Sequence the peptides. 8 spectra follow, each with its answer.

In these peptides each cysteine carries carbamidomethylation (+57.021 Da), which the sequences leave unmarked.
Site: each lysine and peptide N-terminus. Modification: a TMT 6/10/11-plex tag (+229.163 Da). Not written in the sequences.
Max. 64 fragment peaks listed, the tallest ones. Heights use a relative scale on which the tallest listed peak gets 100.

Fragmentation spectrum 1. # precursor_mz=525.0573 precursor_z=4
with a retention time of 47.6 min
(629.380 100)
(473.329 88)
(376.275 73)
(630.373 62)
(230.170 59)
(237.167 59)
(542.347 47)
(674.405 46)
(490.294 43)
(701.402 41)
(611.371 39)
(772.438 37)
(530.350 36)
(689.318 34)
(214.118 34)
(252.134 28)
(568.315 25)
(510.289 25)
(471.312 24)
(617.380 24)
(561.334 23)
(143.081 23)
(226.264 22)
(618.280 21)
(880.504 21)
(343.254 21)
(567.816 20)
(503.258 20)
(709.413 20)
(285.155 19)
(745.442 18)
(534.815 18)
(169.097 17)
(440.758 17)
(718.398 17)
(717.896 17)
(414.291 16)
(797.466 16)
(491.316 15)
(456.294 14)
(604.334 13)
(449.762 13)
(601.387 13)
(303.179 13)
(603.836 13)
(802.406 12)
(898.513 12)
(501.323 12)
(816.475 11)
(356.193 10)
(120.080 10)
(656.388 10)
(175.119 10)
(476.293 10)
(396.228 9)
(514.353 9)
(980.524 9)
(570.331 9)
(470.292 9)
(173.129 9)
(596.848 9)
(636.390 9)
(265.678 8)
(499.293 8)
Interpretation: LAGASPATVAAAAAAGSGPK
How sure: 0.99
Mass error: +0.3 ppm
Peak labels: 143.081 -> AA internal | 169.097 -> PA internal | 214.118 -> AAA internal | 230.170 -> cleaved tag | 237.167 -> y2²⁺ | 265.678 -> y3²⁺ | 285.155 -> AAAA internal | 343.254 -> b1 | 376.275 -> y1 | 414.291 -> b2 | 471.312 -> b3 | 473.329 -> y2 | 514.353 -> a4 | 530.350 -> y3 | 542.347 -> b4 | 601.387 -> a5 | 611.371 -> b5-H2O | 617.380 -> y4 | 629.380 -> b5 | 656.388 -> y5-H2O | 674.405 -> y5 | 745.442 -> y6 | 797.466 -> b7 | 816.475 -> y7 | 880.504 -> b8-H2O | 898.513 -> b8

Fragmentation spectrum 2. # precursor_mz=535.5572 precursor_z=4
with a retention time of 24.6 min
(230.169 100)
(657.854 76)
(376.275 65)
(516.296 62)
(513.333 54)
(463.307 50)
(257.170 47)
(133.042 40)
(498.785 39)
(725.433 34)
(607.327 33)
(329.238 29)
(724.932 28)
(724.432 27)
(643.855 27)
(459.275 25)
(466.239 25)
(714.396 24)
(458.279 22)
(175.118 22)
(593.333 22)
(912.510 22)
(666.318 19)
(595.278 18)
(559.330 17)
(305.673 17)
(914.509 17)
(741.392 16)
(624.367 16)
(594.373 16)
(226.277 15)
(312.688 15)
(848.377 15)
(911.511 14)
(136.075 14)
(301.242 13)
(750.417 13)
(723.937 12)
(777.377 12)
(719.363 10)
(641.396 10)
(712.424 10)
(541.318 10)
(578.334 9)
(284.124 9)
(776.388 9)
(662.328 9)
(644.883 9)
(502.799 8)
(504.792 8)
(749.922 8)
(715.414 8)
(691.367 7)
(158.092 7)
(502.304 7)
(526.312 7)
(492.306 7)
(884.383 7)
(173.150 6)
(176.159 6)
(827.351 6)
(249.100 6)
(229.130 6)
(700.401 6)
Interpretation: SNEKNPGELAQHK
How sure: 0.99
Mass error: -2.6 ppm
Peak labels: 230.169 -> cleaved tag | 257.170 -> y2²⁺ | 284.124 -> PGE internal | 312.688 -> y3-NH3²⁺ | 376.275 -> y1 | 459.275 -> b4²⁺ | 513.333 -> y2 | 516.296 -> b5²⁺ | 593.333 -> b7²⁺ | 624.367 -> y3-NH3 | 641.396 -> y3 | 657.854 -> b8²⁺ | 712.424 -> y4 | 714.396 -> b9²⁺ | 749.922 -> b10²⁺ | 750.417 -> b10²⁺ 13C

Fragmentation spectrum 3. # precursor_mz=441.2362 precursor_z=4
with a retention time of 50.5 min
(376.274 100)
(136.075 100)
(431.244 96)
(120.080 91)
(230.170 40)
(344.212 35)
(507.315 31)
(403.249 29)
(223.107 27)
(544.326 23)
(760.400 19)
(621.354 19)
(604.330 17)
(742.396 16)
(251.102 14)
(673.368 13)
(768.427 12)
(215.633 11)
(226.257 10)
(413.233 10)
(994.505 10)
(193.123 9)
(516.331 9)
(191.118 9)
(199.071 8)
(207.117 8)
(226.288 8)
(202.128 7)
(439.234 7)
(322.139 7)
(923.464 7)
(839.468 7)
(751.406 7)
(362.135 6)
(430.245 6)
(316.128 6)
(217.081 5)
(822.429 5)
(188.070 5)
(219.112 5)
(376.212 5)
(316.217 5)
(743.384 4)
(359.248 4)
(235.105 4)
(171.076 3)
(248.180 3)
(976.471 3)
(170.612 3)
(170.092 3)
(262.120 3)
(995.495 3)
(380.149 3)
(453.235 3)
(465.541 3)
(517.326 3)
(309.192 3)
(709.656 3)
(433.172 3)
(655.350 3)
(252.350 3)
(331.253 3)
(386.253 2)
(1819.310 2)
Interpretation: NSLESYAFNMK
How sure: 0.99
Mass error: -0.9 ppm
Peak labels: 120.080 -> imm(F) | 136.075 -> imm(Y) | 191.118 -> AF-CO internal | 199.071 -> ES-H2O internal | 217.081 -> ES internal | 219.112 -> AF internal | 223.107 -> SY-CO internal | 230.170 -> cleaved tag | 235.105 -> YA internal | 251.102 -> SY internal | 316.217 -> a1 | 322.139 -> SYA internal | 344.212 -> b1 | 359.248 -> y1-NH3 | 376.274 -> y1 | 403.249 -> a2 | 413.233 -> b2-H2O | 431.244 -> b2 | 507.315 -> y2 | 516.331 -> a3 | 544.326 -> b3 | 604.330 -> y3-NH3 | 621.354 -> y3 | 655.350 -> b4-H2O | 673.368 -> b4 | 742.396 -> b5-H2O | 743.384 -> b5-NH3 | 751.406 -> y4-NH3 | 760.400 -> b5 | 768.427 -> y4 | 822.429 -> y5-NH3 | 839.468 -> y5 | 923.464 -> b6 | 994.505 -> b7

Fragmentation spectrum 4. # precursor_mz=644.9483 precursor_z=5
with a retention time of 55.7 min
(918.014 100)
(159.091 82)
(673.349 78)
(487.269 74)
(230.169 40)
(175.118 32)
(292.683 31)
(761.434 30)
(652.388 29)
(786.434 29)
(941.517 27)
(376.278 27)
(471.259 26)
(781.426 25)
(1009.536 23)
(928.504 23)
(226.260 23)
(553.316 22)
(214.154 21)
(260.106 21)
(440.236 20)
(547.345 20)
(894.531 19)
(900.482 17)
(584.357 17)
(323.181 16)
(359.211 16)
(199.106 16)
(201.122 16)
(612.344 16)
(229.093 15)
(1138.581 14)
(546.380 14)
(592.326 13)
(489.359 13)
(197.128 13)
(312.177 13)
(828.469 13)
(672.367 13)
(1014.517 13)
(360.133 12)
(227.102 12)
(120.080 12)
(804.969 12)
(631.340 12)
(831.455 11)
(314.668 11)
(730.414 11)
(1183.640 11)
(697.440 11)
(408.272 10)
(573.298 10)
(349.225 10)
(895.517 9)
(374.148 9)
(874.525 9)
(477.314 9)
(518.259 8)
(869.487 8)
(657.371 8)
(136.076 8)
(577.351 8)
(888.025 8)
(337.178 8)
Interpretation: EQWLNNMQIPEKLEDLEVIQHR
How sure: 0.99
Mass error: -2.0 ppm
Peak labels: 159.091 -> imm(W) | 175.118 -> y1 | 199.106 -> PE-CO internal | 227.102 -> PE internal | 229.093 -> NN internal | 230.169 -> cleaved tag | 260.106 -> MQ internal | 312.177 -> y2 | 359.211 -> b1 | 360.133 -> NNM internal | 374.148 -> NMQ internal | 440.236 -> y3 | 487.269 -> b2 | 553.316 -> y4 | 584.357 -> PEK internal | 612.344 -> y13³⁺ | 652.388 -> y5 | 673.349 -> b3 | 697.440 -> IPEK internal | 781.426 -> y6 | 786.434 -> b4 | 804.969 -> y11²⁺ | 869.487 -> y12²⁺ | 900.482 -> b5 | 918.014 -> y13²⁺ | 941.517 -> PEKLED internal | 1009.536 -> y8 | 1014.517 -> b6 | 1138.581 -> y9

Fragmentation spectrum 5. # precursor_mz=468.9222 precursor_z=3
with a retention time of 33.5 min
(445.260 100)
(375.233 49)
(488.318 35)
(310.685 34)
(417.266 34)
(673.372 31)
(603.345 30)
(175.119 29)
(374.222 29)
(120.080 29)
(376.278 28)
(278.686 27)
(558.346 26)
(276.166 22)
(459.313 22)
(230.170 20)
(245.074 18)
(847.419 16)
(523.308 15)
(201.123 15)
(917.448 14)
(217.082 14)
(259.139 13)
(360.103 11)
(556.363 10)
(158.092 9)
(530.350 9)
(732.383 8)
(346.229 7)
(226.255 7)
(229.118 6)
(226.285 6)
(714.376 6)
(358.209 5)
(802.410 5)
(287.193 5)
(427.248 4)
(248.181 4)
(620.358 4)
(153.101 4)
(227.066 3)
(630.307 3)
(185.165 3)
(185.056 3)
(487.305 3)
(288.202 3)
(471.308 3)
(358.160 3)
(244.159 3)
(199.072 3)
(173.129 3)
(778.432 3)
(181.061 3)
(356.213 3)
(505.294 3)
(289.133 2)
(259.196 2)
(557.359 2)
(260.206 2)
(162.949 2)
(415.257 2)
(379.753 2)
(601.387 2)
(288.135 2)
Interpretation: GSAIDEDIVTR
How sure: 0.99
Mass error: -0.8 ppm
Peak labels: 158.092 -> y1-NH3 | 173.129 -> VT-CO internal | 175.119 -> y1 | 201.123 -> VT internal | 217.082 -> DE-CO internal | 227.066 -> DE-H2O internal | 229.118 -> ID internal | 230.170 -> cleaved tag | 245.074 -> DE internal | 259.139 -> y2-NH3 | 259.196 -> a1 | 276.166 -> y2 | 287.193 -> b1 | 346.229 -> a2 | 356.213 -> b2-H2O | 358.160 -> IDE internal | 358.209 -> y3-NH3 | 360.103 -> DED internal | 374.222 -> b2 | 375.233 -> y3 | 417.266 -> a3 | 427.248 -> b3-H2O | 445.260 -> b3 | 488.318 -> y4 | 530.350 -> a4 | 558.346 -> b4 | 603.345 -> y5 | 673.372 -> b5 | 714.376 -> y6-H2O | 732.383 -> y6 | 802.410 -> b6 | 847.419 -> y7 | 917.448 -> b7

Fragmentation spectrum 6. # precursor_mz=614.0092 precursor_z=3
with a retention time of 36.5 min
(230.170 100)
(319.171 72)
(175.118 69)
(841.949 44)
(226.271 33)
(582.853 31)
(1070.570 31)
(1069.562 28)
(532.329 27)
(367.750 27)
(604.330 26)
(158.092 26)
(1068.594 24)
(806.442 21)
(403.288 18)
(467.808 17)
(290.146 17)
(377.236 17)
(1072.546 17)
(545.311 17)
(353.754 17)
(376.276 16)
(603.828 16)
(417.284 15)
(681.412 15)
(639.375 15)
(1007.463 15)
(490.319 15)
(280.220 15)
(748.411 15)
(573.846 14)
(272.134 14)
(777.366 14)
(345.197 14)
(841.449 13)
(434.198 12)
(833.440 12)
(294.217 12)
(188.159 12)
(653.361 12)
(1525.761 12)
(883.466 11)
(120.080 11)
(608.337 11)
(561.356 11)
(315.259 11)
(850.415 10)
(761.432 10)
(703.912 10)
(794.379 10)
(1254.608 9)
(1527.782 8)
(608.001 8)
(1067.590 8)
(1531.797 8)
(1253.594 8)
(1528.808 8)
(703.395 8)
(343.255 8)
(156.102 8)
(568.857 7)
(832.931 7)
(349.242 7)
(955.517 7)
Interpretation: KFVTETLEDGSR
How sure: 0.99
Mass error: -4.7 ppm
Peak labels: 120.080 -> imm(F) | 158.092 -> y1-NH3 | 175.118 -> y1 | 230.170 -> cleaved tag | 294.217 -> b1²⁺ | 319.171 -> y3 | 367.750 -> b2²⁺ | 417.284 -> b3²⁺ | 434.198 -> y4 | 467.808 -> b4²⁺ | 532.329 -> b5²⁺ | 573.846 -> b6-H2O²⁺ | 582.853 -> b6²⁺ | 608.001 -> p-H2O³⁺ | 608.337 -> p-NH3³⁺ | 703.912 -> b8²⁺ | 761.432 -> b9²⁺ | 777.366 -> y7 | 1007.463 -> y9 | 1253.594 -> y11 | 1254.608 -> y11 13C

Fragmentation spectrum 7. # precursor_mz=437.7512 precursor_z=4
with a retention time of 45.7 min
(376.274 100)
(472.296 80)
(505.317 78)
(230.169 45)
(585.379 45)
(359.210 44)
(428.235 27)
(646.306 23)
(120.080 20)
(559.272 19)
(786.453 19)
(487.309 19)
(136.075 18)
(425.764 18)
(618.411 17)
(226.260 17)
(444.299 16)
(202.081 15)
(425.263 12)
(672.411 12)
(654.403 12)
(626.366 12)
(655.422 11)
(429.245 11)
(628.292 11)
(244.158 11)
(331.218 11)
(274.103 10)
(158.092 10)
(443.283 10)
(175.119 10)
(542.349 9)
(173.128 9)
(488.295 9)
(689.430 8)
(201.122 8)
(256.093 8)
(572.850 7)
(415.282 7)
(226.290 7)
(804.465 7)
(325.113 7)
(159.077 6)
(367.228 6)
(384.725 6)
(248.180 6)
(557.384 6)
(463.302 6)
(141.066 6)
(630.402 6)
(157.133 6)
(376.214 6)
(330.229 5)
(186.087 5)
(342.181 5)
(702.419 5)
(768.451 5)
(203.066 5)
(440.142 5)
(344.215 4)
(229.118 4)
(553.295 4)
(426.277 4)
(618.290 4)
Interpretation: ELISNASDALEK
How sure: 0.99
Mass error: -0.7 ppm
Peak labels: 141.066 -> AS-H2O internal | 158.092 -> NA-CO internal | 159.077 -> AS internal | 173.128 -> IS-CO internal | 186.087 -> NA internal | 201.122 -> IS internal | 202.081 -> SN internal | 203.066 -> SD internal | 230.169 -> cleaved tag | 244.158 -> y2-H2O²⁺ | 256.093 -> ASD-H2O internal | 274.103 -> ASD internal | 331.218 -> a1 | 359.210 -> b1 | 376.274 -> y1 | 444.299 -> a2 | 472.296 -> b2 | 487.309 -> y2-H2O | 488.295 -> y2-NH3 | 505.317 -> y2 | 557.384 -> a3 | 585.379 -> b3 | 654.403 -> b4-H2O | 672.411 -> b4 | 786.453 -> b5 | 804.465 -> y5

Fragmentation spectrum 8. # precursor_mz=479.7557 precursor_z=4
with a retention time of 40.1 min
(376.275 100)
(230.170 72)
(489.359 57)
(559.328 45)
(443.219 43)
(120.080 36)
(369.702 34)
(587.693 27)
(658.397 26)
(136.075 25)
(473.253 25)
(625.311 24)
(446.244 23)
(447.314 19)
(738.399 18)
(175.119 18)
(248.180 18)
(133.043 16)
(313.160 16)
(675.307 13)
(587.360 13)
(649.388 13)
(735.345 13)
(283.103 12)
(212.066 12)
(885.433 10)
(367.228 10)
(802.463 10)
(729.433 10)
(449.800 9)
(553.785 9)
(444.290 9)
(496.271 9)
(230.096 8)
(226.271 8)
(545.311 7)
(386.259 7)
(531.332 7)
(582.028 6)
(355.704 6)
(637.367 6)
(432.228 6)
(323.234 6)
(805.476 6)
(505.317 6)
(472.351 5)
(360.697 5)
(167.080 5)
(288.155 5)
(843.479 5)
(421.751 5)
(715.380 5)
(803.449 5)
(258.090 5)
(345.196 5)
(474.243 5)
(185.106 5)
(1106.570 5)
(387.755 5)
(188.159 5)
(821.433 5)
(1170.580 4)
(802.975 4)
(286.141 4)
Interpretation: HEELM[+15.9949]LGDPCLK
How sure: 0.99
Mass error: -0.6 ppm
Peak labels: 133.043 -> imm(C(cam)) | 230.170 -> cleaved tag | 286.141 -> LGD internal | 313.160 -> b3²⁺ | 360.697 -> b4-H2O²⁺ | 367.228 -> b1 | 369.702 -> b4²⁺ | 376.275 -> y1 | 443.219 -> b5²⁺ | 489.359 -> y2 | 496.271 -> b2 | 625.311 -> b3 | 649.388 -> y3 | 738.399 -> b4 | 821.433 -> b5-CH4SO | 885.433 -> b5 | 1106.570 -> b8-CH4SO

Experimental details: The sample under study is from Homo sapiens. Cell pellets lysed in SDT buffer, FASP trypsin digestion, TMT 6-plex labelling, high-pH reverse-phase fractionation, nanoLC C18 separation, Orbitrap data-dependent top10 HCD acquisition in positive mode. Sample conditions: strain: SaOS-2; material: osteosarcoma cells; tmt mix: MST4 overexpression and empty vector control, three replicates each. For digestion, trypsin was used. The mass spectrometer used was Orbitrap Fusion, with HCD as the fragmentation method.